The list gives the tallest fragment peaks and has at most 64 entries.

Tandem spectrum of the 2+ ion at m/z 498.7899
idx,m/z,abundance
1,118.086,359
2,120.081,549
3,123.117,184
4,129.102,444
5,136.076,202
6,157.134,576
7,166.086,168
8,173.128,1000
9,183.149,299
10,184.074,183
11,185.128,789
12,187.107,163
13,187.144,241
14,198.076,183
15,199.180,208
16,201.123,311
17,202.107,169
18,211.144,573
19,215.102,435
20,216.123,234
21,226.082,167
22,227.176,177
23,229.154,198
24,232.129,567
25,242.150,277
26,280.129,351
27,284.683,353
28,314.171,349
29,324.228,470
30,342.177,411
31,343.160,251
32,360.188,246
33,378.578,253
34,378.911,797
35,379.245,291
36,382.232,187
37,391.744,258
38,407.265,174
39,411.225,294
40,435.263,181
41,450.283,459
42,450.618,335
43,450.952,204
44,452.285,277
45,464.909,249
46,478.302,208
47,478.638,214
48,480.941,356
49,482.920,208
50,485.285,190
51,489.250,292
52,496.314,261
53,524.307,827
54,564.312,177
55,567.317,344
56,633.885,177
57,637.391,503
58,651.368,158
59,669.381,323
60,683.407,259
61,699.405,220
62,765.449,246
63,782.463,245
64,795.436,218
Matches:
- LAEPLIQNV - 99%
Mods: none; Molecular formula: C45H77N11O14; Calculated mass: 995.5651 Da; Intensity explained: 35%; Cleavages seen: 7 of 8; Protein match: Carbamoyl-phosphate synthase [ammonia], mitochondrial (CPS1, P31327); Observed mass: 995.565 Da; Order not fixed by the main ion series: L1-A2
Fragment assignments: b5 = 524.307, b2 = 185.128, a2 = 157.134, y2 = 232.129, b6 = 637.391, int. PLI = 324.228, y2-NH3 = 215.102, y3-H2O = 342.177, y1 = 118.086, b3 = 314.171, b4 = 411.225, int. PLIQ = 452.285, a5 = 496.314, y6 = 683.407, y3-NH3 = 343.160, y3 = 360.188, b7 = 765.449

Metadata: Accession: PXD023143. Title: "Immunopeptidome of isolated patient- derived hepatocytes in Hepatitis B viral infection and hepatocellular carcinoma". The analysed material came from Homo sapiens. Experimental condition: extract: HLA-I bound peptides (immunoprecipitation). No digest: the peptides were measured without adding a protease. Measured on Orbitrap Fusion Lumos (HCD).